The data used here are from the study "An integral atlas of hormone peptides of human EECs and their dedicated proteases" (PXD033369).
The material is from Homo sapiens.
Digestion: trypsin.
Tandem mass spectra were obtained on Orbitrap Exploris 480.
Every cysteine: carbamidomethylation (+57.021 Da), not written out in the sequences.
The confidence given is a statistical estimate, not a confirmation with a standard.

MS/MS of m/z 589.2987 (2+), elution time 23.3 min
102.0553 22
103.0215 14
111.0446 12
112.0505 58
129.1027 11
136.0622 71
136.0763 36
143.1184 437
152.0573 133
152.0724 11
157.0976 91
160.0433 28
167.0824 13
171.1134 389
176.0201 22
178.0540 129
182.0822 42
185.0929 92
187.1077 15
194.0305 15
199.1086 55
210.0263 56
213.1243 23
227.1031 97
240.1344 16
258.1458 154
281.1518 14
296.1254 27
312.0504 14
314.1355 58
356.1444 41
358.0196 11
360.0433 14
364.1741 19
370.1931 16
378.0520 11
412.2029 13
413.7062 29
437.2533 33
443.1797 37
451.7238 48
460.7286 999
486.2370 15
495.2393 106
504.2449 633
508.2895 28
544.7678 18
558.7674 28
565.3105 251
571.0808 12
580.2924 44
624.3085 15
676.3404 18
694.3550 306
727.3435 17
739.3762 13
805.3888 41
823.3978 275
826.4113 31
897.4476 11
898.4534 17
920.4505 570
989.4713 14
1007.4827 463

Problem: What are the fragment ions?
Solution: 182.08 -> y1+ +Y | 281.15 -> y2+ +V | 437.25 -> y3+ +R | 508.29 -> y4+ +A | 565.31 -> y5+ +G | 694.36 -> y6+ +E | 823.40 -> y7+ +E | 412.20 -> y7++ | 920.45 -> y8+ +P | 460.73 -> y8++ | 1007.48 -> y9+ +S | 504.24 -> y9++ | 171.11 -> b2+ +AV | 258.15 -> b3+ +S | 897.45 -> b9+ | 676.34 -> y6-H2O+ | 805.39 -> y7-H2O+ | 451.72 -> y8-H2O++ | 989.47 -> y9-H2O+ | 495.24 -> y9-H2O++ | 240.13 -> b3-H2O+ | 143.12 -> a2+ | 580.29 -> p-H2O++ | 157.10 -> internal SP-CO | 167.08 -> internal SP-H2O | 185.09 -> internal SP | 187.11 -> internal VS | 199.11 -> internal PE-CO | 227.10 -> internal PE | 296.13 -> internal SPE-H2O | 314.14 -> internal SPE | 356.14 -> internal PEE | 443.18 -> internal SPEE | 102.06 -> imm E | 136.08 -> imm Y

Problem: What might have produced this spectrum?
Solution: AVSPEEGARVY, probability 99%

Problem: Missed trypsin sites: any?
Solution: The peptide has 1, after R9.